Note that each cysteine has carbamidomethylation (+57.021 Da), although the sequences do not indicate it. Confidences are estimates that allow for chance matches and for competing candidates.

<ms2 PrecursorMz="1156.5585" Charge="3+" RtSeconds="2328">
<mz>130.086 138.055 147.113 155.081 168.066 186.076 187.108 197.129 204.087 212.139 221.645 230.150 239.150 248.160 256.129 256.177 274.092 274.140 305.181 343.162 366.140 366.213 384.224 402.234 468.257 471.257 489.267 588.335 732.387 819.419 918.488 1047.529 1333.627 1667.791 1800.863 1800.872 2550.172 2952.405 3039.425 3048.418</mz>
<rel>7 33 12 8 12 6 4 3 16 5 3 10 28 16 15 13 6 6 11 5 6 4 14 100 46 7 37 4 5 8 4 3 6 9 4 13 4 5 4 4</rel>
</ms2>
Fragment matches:
130.086  y1-NH3
147.113  y1
155.081  internal-PG
187.108  internal-VS
230.150  y2-H2O
239.150  b2-NH3
248.160  y2
256.129  internal-PGT
256.177  b2
274.140  internal-SVS
305.181  y3
343.162  internal-SPGT
384.224  y4-H2O
402.234  y4
468.257  b4
471.257  y5-H2O
489.267  y5
588.335  y6
732.387  y8
819.419  y9
918.488  y10
1047.529  y11
1667.791  y16
1800.872  b17
2550.172  b23
3048.418  b29-H2O
Peptide: VRPDSSGHGNTRPINPDWGTFEEVSGSVSPGTK [90%]
PTMs: none | Elemental formula: C148H227N45O52 | Calculated mass: 3466.6502 Da | Explained intensity: 77% | Bond coverage: 13 of 32 | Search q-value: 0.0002

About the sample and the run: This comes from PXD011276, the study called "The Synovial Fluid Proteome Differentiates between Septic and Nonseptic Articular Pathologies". The sample was taken from Equus caballus. Sample conditions: material: synovial fluid; health: osteoarthritis; extract: ProteoMiner low-abundance protein enrichment, on-bead tryptic digest. The protease here was trypsin. The instrument was Q Exactive.